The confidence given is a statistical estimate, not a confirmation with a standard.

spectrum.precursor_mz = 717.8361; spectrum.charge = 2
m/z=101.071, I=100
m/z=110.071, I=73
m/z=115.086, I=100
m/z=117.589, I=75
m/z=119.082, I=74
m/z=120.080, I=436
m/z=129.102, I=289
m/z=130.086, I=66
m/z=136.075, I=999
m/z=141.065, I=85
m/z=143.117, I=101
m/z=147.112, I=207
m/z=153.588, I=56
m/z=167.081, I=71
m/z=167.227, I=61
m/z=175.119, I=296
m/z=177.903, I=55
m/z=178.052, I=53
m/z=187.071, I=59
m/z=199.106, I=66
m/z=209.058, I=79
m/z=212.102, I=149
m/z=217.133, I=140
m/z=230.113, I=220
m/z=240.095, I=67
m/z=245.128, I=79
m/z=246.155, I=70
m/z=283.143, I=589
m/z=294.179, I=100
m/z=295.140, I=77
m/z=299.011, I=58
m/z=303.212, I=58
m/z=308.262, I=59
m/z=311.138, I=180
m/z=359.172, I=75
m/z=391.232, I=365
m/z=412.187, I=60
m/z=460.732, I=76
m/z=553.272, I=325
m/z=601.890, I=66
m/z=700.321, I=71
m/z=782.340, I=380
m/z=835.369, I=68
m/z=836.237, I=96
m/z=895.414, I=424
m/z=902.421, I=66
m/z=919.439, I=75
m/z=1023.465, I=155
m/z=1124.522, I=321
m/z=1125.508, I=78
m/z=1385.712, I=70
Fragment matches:
| m/z | ion |
|---|---|
| 175.119 | y_1 +R |
| 553.272 | y_4 +SYQ |
| 782.340 | y_6 +ND |
| 895.414 | y_7 +L |
| 1124.522 | y_9 +TQ |
| 311.138 | b_2 +YF |
| 412.187 | b_3 +T |
| 283.143 | a_2 |
| 212.102 | internal TQ-H2O |
| 230.113 | internal TQ |
| 101.071 | Imm-Q |
| 120.080 | Imm-F |
| 136.075 | Imm-Y |
Rank 1: YFTQLNDSYQR, probability 0.99
Elemental formula: C64H91N17O21
Theoretical neutral mass: 1433.6575 Da
Error: +0.1 ppm
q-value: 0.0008
Order not shown by the fragments: Y1-F2, N6-D7, S8-Q10

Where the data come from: The sample was prepared from Nitrospira moscoviensis. Conditions of this sample: run type: fraction series; strain: M-1; genome: NZ_CP011801.1; material: cells; medium: NOB mineral salts medium with nitrite; setting: membrane bioreactor, steady state; extract: soluble protein fraction, high pH reversed-phase fractionated; fraction: high pH fraction 3. Protein cleavage by trypsin. MS instrument: Q Exactive.